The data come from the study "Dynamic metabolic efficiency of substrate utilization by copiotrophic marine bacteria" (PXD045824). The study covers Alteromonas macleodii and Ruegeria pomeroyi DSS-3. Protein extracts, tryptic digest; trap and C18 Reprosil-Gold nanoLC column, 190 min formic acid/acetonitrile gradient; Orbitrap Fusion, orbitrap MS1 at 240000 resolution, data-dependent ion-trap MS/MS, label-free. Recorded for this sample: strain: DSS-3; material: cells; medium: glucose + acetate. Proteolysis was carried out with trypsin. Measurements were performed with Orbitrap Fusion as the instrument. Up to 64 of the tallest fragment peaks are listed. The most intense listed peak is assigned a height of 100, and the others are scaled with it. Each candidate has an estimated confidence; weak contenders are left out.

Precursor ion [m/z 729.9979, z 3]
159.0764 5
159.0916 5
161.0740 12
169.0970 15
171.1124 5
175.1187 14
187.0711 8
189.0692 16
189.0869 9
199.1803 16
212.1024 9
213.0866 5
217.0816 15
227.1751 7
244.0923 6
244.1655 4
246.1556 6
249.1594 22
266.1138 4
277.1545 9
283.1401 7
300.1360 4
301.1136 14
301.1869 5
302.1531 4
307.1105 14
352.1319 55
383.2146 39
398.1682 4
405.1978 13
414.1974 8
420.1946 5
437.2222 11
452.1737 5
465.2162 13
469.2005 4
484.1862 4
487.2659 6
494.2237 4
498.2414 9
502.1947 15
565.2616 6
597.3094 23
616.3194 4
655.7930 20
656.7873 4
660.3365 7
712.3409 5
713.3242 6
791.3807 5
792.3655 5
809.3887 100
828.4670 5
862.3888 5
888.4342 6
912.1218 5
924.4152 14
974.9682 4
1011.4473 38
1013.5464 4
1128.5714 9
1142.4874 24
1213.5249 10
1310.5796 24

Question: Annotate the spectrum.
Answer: {"159.0764": "internal GE-CO", "161.0740": "a2", "169.0970": "internal PA", "171.1124": "internal LG", "175.1187": "y1", "187.0711": "internal GE", "189.0692": "b2", "199.1803": "internal IL-CO", "212.1024": "internal NP", "213.0866": "internal DP", "227.1751": "internal IL", "244.0923": "internal EN", "246.1556": "y2", "249.1594": "internal YI-CO", "277.1545": "internal YI", "283.1401": "internal NPA", "300.1360": "internal PAM", "301.1136": "internal GEN", "352.1319": "b3", "383.2146": "y3", "398.1682": "internal GENP", "405.1978": "y7++", "414.1974": "internal LGEN", "437.2222": "a4", "465.2162": "b4", "498.2414": "y4", "502.1947": "internal PAMSD", "597.3094": "y5", "655.7930": "y12++", "712.3409": "y6", "791.3807": "y7-H2O", "792.3655": "y7-NH3", "809.3887": "y7", "862.3888": "y16++", "924.4152": "y8", "1011.4473": "y9", "1142.4874": "y10", "1213.5249": "y11", "1310.5796": "y12"}

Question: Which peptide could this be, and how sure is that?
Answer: GMYILGENPAMSDPDVDHAR (confident)

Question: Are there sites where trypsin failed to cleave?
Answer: No missed sites.